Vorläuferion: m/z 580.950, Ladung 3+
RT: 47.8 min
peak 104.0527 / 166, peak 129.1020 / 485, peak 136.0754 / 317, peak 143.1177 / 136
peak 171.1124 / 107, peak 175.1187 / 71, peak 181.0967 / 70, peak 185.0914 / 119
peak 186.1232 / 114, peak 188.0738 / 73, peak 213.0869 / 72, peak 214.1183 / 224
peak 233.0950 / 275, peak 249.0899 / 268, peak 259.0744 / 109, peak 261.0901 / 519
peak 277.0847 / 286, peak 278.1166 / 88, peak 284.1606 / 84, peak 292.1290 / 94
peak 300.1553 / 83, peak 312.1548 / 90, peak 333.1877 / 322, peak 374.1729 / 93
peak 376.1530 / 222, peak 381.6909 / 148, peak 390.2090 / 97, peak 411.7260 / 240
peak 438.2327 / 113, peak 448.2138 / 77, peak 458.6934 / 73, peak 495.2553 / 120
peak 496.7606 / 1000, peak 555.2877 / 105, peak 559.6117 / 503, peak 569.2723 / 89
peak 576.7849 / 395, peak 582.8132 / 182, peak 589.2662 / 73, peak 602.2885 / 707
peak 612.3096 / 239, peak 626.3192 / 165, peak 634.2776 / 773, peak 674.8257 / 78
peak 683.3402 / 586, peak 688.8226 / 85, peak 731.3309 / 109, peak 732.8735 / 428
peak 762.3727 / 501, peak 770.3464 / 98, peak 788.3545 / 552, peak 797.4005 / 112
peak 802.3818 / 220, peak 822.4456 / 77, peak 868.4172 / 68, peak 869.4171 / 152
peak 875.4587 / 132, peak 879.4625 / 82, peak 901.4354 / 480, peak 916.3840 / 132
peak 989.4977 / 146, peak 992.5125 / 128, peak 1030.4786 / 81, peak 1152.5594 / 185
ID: M(ox)EVNVYNIKGEDTGR
Assignment confidence: very likely, 90%
Calculated monoisotopic mass: 1739.8148 Da
Peak identities:
peak 104.0527 / 166 (immonium M), peak 129.1020 / 485 (none), peak 136.0754 / 317 (immonium Y), peak 143.1177 / 136 (none)
peak 171.1124 / 107 (none), peak 175.1187 / 71 (y1), peak 181.0967 / 70 (none), peak 185.0914 / 119 (none)
peak 186.1232 / 114 (int. KG), peak 188.0738 / 73 (none), peak 213.0869 / 72 (b2-CH4SO), peak 214.1183 / 224 (int. VN)
peak 233.0950 / 275 (none), peak 249.0899 / 268 (a2), peak 259.0744 / 109 (b2-H2O), peak 261.0901 / 519 (none)
peak 277.0847 / 286 (b2), peak 278.1166 / 88 (none), peak 284.1606 / 84 (none), peak 292.1290 / 94 (none)
peak 300.1553 / 83 (none), peak 312.1548 / 90 (b3-CH4SO), peak 333.1877 / 322 (y3), peak 374.1729 / 93 (none)
peak 376.1530 / 222 (b3), peak 381.6909 / 148 (y7(2+)), peak 390.2090 / 97 (none), peak 411.7260 / 240 (none)
peak 438.2327 / 113 (y8(2+)), peak 448.2138 / 77 (y4), peak 458.6934 / 73 (none), peak 495.2553 / 120 (y9(2+))
peak 496.7606 / 1000 (none), peak 555.2877 / 105 (none), peak 559.6117 / 503 (p-CH4SO(3+)), peak 569.2723 / 89 (none)
peak 576.7849 / 395 (y10(2+)), peak 582.8132 / 182 (none), peak 589.2662 / 73 (b5), peak 602.2885 / 707 (none)
peak 612.3096 / 239 (none), peak 626.3192 / 165 (y11(2+)), peak 634.2776 / 773 (y6), peak 674.8257 / 78 (y12-NH3(2+))
peak 683.3402 / 586 (y12(2+)), peak 688.8226 / 85 (none), peak 731.3309 / 109 (none), peak 732.8735 / 428 (y13(2+))
peak 762.3727 / 501 (y7), peak 770.3464 / 98 (none), peak 788.3545 / 552 (none), peak 797.4005 / 112 (y14(2+))
peak 802.3818 / 220 (none), peak 822.4456 / 77 (none), peak 868.4172 / 68 (none), peak 869.4171 / 152 (none)
peak 875.4587 / 132 (y8), peak 879.4625 / 82 (none), peak 901.4354 / 480 (none), peak 916.3840 / 132 (none)
peak 989.4977 / 146 (y9), peak 992.5125 / 128 (none), peak 1030.4786 / 81 (none), peak 1152.5594 / 185 (y10)
Probable second peptide in the scan: MELGEPDASGR/2 at m/z 581.26, with b2 261.09, b3 374.17, y4 390.21, y6 602.29, y7 731.33, y8 788.35, y9 901.44, y10 1030.48

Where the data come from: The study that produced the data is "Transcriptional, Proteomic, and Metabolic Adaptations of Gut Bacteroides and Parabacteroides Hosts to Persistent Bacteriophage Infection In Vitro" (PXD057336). Digestion enzyme: trypsin. For these measurements the instrument was Orbitrap Exploris 480 and fragmentation was done by HCD.